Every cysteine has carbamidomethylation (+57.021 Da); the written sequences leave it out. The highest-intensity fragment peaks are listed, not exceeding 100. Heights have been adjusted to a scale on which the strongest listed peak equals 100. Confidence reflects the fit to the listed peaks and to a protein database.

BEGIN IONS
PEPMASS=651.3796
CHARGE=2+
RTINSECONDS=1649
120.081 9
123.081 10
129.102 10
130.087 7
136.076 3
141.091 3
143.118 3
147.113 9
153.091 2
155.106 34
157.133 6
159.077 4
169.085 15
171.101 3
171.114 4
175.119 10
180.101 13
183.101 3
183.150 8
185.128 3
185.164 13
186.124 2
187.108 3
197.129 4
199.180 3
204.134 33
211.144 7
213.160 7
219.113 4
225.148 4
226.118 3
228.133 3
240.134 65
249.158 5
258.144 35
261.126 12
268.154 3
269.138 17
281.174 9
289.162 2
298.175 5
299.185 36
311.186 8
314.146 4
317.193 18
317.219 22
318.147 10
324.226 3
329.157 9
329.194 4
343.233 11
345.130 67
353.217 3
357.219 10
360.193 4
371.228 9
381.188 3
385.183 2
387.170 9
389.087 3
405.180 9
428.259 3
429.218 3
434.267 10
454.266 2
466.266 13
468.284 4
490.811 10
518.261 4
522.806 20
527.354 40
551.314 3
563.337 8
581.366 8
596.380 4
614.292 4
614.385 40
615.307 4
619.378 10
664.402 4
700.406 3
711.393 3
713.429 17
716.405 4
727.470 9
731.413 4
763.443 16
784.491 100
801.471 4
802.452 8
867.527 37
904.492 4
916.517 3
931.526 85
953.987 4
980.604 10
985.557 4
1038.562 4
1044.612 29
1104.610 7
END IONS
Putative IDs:
1. ASVIM(ox)GLSPILGK [99%]
Theoretical neutral mass: 1300.7425 Da | Mass error: +1.7 ppm | Bonds covered: 10 of 12 | Protein's organism: Homo sapiens
Explained peaks: 784.491 = y8 | 931.526 = y9 | 240.134 = b3-H2O | 527.354 = y5 | 614.385 = y6 | 867.527 = y9-CH4SO | 299.185 = y6-NH3 2+ | 258.144 = b3 | 204.134 = y2 | 1044.612 = y10 | 317.219 = y3 | 522.806 = y10 2+ | 185.164 = internal-VI-CO | 466.266 = y9 2+ | 261.126 = internal-IM(ox) | 343.233 = a4 | 129.102 = y1-H2O | 619.378 = prec-CH4SO 2+ | 434.267 = y9-CH4SO 2+ | 490.811 = y10-CH4SO 2+ | 318.147 = internal-IM(ox)G | 727.470 = y7 | 371.228 = b4 | 147.113 = y1 | 405.180 = internal-M(ox)GLS | 183.150 = internal-PI-CO | 563.337 = y11-H2O 2+ | 130.087 = y1-NH3 | 213.160 = internal-VI | 211.144 = internal-PI | 298.175 = internal-LSP | 596.380 = y6-H2O | 159.077 = b2 | 360.193 = internal-VIM(ox) | 171.114 = internal-GL | 518.261 = b5 | 143.118 = internal-GL-CO | 324.226 = internal-PIL | 187.108 = y2-NH3 | 353.217 = b4-H2O | 186.124 = y2-H2O | 454.266 = b5-CH4SO

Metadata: Material from Homo sapiens was analysed. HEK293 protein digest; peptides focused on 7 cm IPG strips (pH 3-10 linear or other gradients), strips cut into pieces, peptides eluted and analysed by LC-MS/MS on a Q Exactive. Conditions of this sample: run type: fraction series; strain: HEK293; material: cells; fraction: 21. How were the ions fragmented? By HCD.